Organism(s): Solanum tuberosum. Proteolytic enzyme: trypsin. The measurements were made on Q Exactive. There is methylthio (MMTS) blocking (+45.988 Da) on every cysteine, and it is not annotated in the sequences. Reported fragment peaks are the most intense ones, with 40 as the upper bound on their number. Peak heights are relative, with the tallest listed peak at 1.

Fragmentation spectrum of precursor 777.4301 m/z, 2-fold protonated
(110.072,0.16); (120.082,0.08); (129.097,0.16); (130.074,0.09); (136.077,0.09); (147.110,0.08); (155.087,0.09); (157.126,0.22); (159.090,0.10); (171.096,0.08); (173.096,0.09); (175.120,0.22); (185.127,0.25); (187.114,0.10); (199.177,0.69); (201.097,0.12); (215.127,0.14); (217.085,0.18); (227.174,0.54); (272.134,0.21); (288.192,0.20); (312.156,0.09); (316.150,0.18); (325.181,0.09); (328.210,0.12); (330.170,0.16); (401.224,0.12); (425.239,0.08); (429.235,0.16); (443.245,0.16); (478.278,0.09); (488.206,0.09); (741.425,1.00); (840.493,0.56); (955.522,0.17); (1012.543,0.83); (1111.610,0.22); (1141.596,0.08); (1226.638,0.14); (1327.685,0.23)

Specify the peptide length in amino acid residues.
14 residues.

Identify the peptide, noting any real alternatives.
1. ILTDVGDVPVQELR (99%)

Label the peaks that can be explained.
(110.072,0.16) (?); (120.082,0.08) (?); (129.097,0.16) (?); (130.074,0.09) (?); (136.077,0.09) (?); (147.110,0.08) (?); (155.087,0.09) (?); (157.126,0.22) (?); (159.090,0.10) (?); (171.096,0.08) (?); (173.096,0.09) (?); (175.120,0.22) (y1); (185.127,0.25) (?); (187.114,0.10) (?); (199.177,0.69) (?); (201.097,0.12) (?); (215.127,0.14) (?); (217.085,0.18) (?); (227.174,0.54) (b2); (272.134,0.21) (?); (288.192,0.20) (?); (312.156,0.09) (internal-DVP); (316.150,0.18) (internal-TDV); (325.181,0.09) (?); (328.210,0.12) (?); (330.170,0.16) (?); (401.224,0.12) (?); (425.239,0.08) (b4-H2O); (429.235,0.16) (internal-LTDV); (443.245,0.16) (?); (478.278,0.09) (?); (488.206,0.09) (?); (741.425,1.00) (y6); (840.493,0.56) (y7); (955.522,0.17) (y8); (1012.543,0.83) (y9); (1111.610,0.22) (y10); (1141.596,0.08) (?); (1226.638,0.14) (y11); (1327.685,0.23) (y12)